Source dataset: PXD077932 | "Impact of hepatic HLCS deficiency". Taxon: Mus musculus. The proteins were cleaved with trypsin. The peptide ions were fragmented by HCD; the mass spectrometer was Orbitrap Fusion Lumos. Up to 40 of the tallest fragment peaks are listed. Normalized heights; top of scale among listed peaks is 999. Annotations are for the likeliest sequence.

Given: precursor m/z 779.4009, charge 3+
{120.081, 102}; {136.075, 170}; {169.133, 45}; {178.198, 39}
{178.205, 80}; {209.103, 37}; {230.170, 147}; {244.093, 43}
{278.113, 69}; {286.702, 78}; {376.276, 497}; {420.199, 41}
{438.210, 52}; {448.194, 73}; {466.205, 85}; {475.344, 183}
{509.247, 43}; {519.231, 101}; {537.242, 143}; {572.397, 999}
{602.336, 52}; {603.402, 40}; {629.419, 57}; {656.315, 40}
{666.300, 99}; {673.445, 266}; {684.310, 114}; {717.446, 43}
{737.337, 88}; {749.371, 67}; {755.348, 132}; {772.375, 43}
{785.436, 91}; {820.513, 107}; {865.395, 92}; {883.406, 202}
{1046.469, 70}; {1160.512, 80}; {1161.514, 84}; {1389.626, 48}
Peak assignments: 120.081: immonium F; 136.075: immonium Y; 209.103: internal AH; 230.170: whole tag; 244.093: internal DQ; 278.113: internal YN; 286.702: y3^2; 376.276: y1; 438.210: a5; 448.194: b5-H2O; 466.205: b5; 475.344: y2; 509.247: a6; 519.231: b6-H2O; 537.242: b6; 572.397: y3; 656.315: a7; 666.300: b7-H2O; 673.445: y4; 684.310: b7; 737.337: b8-H2O; 755.348: b8; 820.513: y5; 865.395: b9-H2O; 883.406: b9; 1046.469: b10; 1160.512: b11; 1161.514: b11 isotope
Peptide call: EGAAHAFAQYNLDQFTPVK(+229.16)
Confidence: confident, 99%
PTMs: a TMT 6/10/11-plex tag on K19
Formula: C104[13C]4H159N26[15N]O31
Theoretical neutral mass: 2335.1800 Da
Precursor mass error: +0.4 ppm
Explained intensity: 87%
Cleavages seen: 12 of 18
Protein match: F-actin-capping protein subunit alpha-2 (Capza2, P47754)